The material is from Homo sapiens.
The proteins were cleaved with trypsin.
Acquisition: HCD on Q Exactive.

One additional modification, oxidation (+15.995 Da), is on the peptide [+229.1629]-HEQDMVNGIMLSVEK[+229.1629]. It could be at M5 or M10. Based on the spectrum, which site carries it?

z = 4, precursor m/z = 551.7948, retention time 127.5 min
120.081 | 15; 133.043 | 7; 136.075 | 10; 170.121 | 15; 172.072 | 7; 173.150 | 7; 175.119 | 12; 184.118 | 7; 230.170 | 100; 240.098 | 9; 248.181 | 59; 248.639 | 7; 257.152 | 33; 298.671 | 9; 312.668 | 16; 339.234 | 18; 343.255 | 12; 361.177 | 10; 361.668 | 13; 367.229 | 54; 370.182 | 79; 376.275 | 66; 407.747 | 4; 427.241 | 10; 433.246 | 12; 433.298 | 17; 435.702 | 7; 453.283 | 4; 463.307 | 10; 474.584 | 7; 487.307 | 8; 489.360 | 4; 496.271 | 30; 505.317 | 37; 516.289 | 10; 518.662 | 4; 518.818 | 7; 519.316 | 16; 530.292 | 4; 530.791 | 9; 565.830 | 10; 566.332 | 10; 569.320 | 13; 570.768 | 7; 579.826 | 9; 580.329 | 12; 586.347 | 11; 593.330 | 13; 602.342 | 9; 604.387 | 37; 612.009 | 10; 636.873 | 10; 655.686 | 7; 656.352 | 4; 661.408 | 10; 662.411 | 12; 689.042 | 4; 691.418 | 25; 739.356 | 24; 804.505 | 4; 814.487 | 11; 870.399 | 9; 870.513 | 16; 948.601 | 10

The modified site is M10, giving [+229.1629]-HEQDMVNGIM[+15.9949]LSVEK[+229.1629]. When tested against b5^2 at 435.702, b8^2 at 570.768 and b5 at 870.399, the placement at M10 holds and the placement at M5 does not.

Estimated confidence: highly likely, 90%
Peak annotations: 376.28 y1, 505.32 y2, 604.39 y3, 691.42 y4, 804.51 y5, 367.23 b1, 184.12 b1^2, 496.27 b2, 248.64 b2^2, 312.67 b3^2, 739.36 b4, 370.18 b4^2, 870.40 b5, 435.70 b5^2, 570.77 b8^2, 487.31 y2-H2O, 361.18 b4-H2O^2, 361.67 b4-NH3^2, 339.23 a1, 172.07 internal NG, 230.17 tag ion